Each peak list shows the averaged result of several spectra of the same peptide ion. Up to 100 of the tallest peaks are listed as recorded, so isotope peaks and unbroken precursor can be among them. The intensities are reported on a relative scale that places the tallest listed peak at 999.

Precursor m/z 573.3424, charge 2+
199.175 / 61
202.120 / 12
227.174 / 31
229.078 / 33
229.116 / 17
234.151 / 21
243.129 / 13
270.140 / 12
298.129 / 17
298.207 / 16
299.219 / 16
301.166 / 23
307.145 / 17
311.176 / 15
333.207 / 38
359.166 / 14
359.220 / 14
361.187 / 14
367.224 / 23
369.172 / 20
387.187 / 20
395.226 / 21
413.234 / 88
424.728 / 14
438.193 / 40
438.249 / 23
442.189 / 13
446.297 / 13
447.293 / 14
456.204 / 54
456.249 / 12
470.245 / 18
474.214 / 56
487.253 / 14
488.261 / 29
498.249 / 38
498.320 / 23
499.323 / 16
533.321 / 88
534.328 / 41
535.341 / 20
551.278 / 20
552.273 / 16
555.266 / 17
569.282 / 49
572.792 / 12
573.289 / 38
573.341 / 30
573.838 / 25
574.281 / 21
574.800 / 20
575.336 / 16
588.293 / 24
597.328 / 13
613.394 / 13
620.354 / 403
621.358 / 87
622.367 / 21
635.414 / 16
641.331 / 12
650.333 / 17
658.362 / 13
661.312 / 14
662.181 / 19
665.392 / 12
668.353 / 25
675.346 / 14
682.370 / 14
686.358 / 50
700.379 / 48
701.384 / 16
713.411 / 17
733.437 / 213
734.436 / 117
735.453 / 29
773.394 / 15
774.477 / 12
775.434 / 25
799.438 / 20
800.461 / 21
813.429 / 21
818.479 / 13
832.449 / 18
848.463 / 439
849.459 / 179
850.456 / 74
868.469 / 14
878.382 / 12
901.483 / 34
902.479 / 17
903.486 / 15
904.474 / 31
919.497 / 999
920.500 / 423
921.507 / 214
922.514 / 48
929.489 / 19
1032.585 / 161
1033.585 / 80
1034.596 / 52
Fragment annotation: y3 +VSK = 333.207, y4 +L = 446.297, y5 +S = 533.321, y6 +S = 620.354, y7 +I = 733.437, y7^2 = 367.224, y8 +D = 848.463, y8^2 = 424.728, y9 +A = 919.497, y10 +L = 1032.585, b2 +LL = 227.174, b3 +A = 298.207, b4 +D = 413.234, b7 +ISS = 700.379, y9-18 = 901.483, b4-18 = 395.226, b7-18 = 682.370, a2 = 199.175, precursor^2 = 573.341, int DI = 229.116, int ADIS = 387.187, y5 iso1 = 534.328, y5 iso2 = 535.341, precursor^2 iso1 = 573.838, y6 iso1 = 621.358, y6 iso2 = 622.367, b7 iso1 = 701.384, y7 iso1 = 734.436, y8 iso1 = 849.459, y8 iso2 = 850.456, y9-18 iso1 = 902.479, y9-18 iso2 = 903.486, y9 iso1 = 920.500, y9 iso2 = 921.507, y9 iso3 = 922.514, y10 iso1 = 1033.585, y10 iso2 = 1034.596
Candidate sequences:
1) LLADISSLVSK: 99%
Elemental formula: C51H92N12O17; Matched intensity: 76%; Backbone bonds with an ion: 8 of 10; Order not shown by the fragments: V9-K11

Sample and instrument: Species of origin: Zea mays. The technique used to fragment the peptides was CID.